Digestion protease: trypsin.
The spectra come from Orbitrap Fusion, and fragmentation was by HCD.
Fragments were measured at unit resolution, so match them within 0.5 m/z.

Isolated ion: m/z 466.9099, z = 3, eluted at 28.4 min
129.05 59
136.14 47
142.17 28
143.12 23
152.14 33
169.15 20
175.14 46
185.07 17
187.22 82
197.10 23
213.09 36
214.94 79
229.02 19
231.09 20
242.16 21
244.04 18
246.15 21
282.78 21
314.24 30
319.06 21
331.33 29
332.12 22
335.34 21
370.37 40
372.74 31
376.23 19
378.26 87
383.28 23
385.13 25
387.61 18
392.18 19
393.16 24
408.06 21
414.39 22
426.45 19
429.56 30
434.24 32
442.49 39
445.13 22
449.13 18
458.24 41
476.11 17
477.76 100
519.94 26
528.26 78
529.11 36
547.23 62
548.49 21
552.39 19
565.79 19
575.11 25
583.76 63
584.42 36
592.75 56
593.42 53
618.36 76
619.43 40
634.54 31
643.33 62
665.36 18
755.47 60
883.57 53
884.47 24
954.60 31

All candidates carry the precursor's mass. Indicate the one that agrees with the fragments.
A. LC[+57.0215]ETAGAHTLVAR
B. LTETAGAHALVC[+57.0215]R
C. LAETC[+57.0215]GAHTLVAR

The answer is B, LTETAGAHALVC[+57.0215]R.

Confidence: 99%
Ion assignments:
ion	m/z
y1	175.14
y2	335.34
y3	434.24
y4	547.23
y5	618.36
y6	755.47
y6^2	378.26
y8	883.57
y8^2	442.49
y9	954.60
y9^2	477.76
y9^3	319.06
y10^2	528.26
y11^2	592.75
y12^2	643.33
y12^3	429.56
b4	445.13
b2-H2O	197.10
a2	187.22
y5 iso1	619.43
y8 iso1	884.47